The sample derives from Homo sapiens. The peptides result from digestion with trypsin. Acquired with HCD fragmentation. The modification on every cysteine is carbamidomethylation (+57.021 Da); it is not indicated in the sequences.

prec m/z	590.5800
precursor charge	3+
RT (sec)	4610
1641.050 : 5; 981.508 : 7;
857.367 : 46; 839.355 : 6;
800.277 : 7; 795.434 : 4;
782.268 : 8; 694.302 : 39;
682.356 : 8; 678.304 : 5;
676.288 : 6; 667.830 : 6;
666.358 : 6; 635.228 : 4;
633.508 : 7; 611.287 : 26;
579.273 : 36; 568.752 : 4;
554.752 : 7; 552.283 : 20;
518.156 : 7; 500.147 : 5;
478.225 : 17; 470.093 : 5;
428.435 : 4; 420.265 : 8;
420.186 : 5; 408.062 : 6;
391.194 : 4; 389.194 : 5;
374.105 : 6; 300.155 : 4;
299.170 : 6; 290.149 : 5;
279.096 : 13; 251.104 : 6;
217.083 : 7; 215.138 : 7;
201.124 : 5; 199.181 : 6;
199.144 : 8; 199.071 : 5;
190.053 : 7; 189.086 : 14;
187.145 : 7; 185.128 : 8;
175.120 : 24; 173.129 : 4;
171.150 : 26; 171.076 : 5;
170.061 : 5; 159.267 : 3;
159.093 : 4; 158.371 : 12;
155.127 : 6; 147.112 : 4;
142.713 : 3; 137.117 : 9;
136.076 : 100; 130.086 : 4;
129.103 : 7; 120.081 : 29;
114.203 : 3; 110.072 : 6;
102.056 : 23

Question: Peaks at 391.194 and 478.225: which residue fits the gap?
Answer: It works out to 87.031, which fits serine (S) (residue mass 87.032).

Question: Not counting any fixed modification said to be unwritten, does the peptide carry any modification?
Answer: Yes, specifically oxidation on M3.

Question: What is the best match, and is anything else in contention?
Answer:
1) EDM(+15.99)SGYTIYDTSTDR - 0.99

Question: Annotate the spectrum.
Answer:
ion	m/z
immonium Y	136.076
y7	857.367
y6	694.302
y5	579.273
y1	175.120
a1	102.056
y4	478.225
internal TS	189.086
internal YD	279.096
b7-H2O	782.268
internal TI-CO	187.145
b7	800.277
a2	217.083
internal TI	215.138
b5-H2O	518.156
y7-H2O	839.355
internal YD-CO	251.104
b3-H2O	374.105
y6-H2O	676.288
internal TS-H2O	171.076
y2	290.149
y7-H2O++	420.186
b6-CH4SO	635.228
y3	391.194

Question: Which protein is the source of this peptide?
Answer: Interferon-stimulated gene 20 kDa protein (ISG20, Q96AZ6), residues 100 to 114.

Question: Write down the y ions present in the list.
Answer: y1, y2, y3, y4, y5, y6 and y7.

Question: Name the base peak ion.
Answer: You are looking at immonium Y at m/z 136.076, which corresponds to the immonium ion of tyrosine.

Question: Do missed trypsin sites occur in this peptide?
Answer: None were missed.